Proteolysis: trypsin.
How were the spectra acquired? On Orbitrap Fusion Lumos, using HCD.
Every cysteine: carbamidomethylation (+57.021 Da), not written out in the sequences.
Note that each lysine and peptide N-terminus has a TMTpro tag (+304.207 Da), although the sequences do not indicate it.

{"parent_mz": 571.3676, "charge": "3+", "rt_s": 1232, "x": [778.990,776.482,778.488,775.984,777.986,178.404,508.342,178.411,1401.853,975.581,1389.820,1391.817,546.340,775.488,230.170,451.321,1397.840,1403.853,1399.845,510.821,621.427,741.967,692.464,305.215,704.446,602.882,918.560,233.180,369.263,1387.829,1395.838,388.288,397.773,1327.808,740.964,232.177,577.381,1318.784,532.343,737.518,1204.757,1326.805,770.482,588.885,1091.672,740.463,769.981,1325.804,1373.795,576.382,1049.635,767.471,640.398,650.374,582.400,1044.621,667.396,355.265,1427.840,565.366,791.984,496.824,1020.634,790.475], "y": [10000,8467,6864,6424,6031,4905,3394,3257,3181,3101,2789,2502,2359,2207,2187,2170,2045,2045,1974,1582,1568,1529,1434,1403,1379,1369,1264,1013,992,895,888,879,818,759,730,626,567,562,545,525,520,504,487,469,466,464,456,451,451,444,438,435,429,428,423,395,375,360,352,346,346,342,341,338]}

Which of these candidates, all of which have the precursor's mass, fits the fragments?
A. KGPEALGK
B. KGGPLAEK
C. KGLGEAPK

Answer: A
Count the b and y ions that match: 15 for A, 6 for B and 6 for C.

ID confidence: 99%
Fragment ions: y2 (508.342), y7 (975.581), b5²⁺ (546.340), y1 (451.321), b4²⁺ (510.821), y3 (621.427), y4 (692.464), cleaved tag (305.215), b6²⁺ (602.882), y6 (918.560), b1²⁺ (369.263), b2²⁺ (397.773), b1 (737.518), b6 (1204.757), b5 (1091.672), precursor-H2O³⁺ (565.366), b4 (1020.634)